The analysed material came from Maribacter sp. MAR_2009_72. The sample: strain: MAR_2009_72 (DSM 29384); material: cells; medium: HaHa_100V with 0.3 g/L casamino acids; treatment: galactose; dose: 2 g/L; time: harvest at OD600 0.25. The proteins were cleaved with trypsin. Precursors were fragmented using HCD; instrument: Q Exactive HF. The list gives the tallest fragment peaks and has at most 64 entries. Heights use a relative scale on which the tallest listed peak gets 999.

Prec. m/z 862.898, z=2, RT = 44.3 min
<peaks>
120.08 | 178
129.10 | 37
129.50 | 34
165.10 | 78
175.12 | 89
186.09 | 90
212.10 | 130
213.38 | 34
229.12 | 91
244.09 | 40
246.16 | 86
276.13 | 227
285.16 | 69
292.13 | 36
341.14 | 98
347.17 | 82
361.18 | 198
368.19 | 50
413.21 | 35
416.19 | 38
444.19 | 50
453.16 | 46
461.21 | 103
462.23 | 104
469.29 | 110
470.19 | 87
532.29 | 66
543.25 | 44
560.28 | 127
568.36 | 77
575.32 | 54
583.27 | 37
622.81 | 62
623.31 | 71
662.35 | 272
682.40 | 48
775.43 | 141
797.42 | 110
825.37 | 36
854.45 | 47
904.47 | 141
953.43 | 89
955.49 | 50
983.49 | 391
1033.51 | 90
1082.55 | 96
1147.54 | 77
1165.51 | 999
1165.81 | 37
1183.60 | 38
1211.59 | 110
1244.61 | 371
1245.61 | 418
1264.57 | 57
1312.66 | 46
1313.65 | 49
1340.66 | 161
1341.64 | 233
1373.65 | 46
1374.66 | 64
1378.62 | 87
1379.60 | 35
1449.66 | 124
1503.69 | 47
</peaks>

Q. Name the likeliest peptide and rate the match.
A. FQANVPDQTFTDGER, firm, 99%

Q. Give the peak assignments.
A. 1165.51: y10; 276.13: b2; 361.18: y3; 120.08: immonium F; 560.28: b5; 1449.66: y13; 461.21: b4; 341.14: int(PDQ); 175.12: y1; 953.43: y8; 1378.62: y12; 347.17: b3; 285.16: int(ANV); 532.29: a5; 1264.57: y11; 444.19: b4-17; 543.25: b5-17; 583.27: y10(2+); 825.37: y7; 413.21: int(QANV)
Likely co-fragmented peptide: NRVVVNDGEVEEPNEEISLSEAR (3+, m/z 862.09): 246.16: y2; 462.23: y4; 469.29: b4; 568.36: b5; 575.32: y5; 662.35: y6; 682.40: b6; 775.43: y7; 797.42: b7; 854.45: b8; 904.47: y8; 983.49: b9; 1244.61: y11; 1373.65: y12